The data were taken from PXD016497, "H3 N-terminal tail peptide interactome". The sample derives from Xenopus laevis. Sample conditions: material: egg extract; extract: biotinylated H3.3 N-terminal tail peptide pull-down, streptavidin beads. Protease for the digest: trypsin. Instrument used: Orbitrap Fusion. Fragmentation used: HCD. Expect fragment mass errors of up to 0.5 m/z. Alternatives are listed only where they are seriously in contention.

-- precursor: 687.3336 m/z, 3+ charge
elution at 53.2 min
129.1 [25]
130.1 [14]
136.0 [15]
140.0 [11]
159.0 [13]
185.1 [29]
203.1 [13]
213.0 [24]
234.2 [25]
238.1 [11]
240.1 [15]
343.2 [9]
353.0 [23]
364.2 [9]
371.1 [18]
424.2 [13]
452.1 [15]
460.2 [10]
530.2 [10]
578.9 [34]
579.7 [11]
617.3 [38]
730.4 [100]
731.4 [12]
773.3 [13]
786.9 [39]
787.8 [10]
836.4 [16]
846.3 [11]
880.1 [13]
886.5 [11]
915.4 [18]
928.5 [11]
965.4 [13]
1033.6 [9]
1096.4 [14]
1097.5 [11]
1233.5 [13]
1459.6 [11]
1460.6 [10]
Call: ETASVLPEHMEESLSSVSK (99%)
PTMs: none
Formula: C86H142N22O34S
Calculated mass: 2058.9780 Da
Mass error: +0.5 ppm
Explained intensity: 57%
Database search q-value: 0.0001
Species: Xenopus laevis
Observed mass: 2058.979 Da
Order not fixed by the main ion series: E1-T2, S4-V5, P7-E8, E12-V17, S18-K19
Labelled peaks:
- 234.2: y2
- 836.4: y8
- 965.4: y9
- 1096.4: y10
- 1233.5: y11
- 617.3: y11++
- 1459.6: y13
- 730.4: y13++
- 786.9: y14++
- 880.1: y16++
- 915.4: y17++
- 129.1: y1-H2O
- 213.0: b2-H2O
- 371.1: b4-H2O
- 203.1: a2
- 460.2: a5
- 1097.5: y10 isotope
- 1460.6: y13 isotope